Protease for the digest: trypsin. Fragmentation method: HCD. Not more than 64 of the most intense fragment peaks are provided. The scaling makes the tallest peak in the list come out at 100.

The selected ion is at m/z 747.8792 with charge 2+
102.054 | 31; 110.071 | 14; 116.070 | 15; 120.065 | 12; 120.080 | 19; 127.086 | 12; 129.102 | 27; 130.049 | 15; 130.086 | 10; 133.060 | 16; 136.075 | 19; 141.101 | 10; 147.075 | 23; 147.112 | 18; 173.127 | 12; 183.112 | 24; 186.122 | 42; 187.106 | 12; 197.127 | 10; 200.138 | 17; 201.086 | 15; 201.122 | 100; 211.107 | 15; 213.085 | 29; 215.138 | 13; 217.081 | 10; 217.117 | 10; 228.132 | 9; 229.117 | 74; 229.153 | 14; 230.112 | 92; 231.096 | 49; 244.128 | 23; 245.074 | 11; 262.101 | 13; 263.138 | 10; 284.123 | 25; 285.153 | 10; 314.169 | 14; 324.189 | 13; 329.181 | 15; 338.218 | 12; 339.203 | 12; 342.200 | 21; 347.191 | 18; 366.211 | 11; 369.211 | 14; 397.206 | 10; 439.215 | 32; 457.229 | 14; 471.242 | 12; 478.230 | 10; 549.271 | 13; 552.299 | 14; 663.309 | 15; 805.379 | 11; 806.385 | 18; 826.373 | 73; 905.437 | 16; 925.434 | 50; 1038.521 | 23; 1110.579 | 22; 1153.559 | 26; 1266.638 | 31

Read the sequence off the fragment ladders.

At charge 2+, a precursor m/z of 747.8792 gives a neutral mass of 1493.744 Da.

y ladder as read from the C-terminus, with water plus a proton (19.018) as the base:
y1 147.112: +128.094 = K
y3 347.191: +200.079 = tentatively A + E, or C + P, order unknown
y4 478.230: +131.039 = M
y5 549.271: +71.041 = A
y6 663.309: +114.038 = N
y7 826.373: +163.064 = Y
y8 925.434: +99.061 = V
y9 1038.521: +113.087 = L/I
y10 1153.559: +115.038 = D
y11 1266.638: +113.079 = L/I
From the final y ion to the full peptide (MH+): 228.11 = tentatively D + L/I, or E + V, or M + P, order unknown

The b series is read from the N-terminus and starts from a proton (1.007):
b2 229.117: +228.110 = tentatively D + L/I, or E + V, or M + P, order unknown
b3 342.200: +113.083 = L/I
b4 457.229: +115.029 = D

From these steps alone: [gap 228.110]LDLVYNAM[gap 200.079]K. Leu and Ile weigh the same, so both are written L.

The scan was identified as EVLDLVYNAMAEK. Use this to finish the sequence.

228.110 = EV (calculated 228.111)
200.079 = AE (calculated 200.080)
Calculated mass 1493.744 Da; observed 1493.744 Da.

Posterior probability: 0.99
Matched peaks: 102.054 = a1 | 129.102 = y1-H2O | 130.086 = y1-NH3 | 136.075 = Imm-Y | 147.112 = y1 | 201.086 = int(AE) | 201.122 = a2 | 211.107 = b2-H2O | 229.117 = b2 | 263.138 = int(VY) | 324.189 = b3-H2O | 329.181 = y3-H2O | 342.200 = b3 | 347.191 = y3 | 439.215 = b4-H2O | 457.229 = b4 | 478.230 = y4 | 549.271 = y5 | 552.299 = b5-H2O | 663.309 = y6 | 826.373 = y7 | 925.434 = y8 | 1038.521 = y9 | 1153.559 = y10 | 1266.638 = y11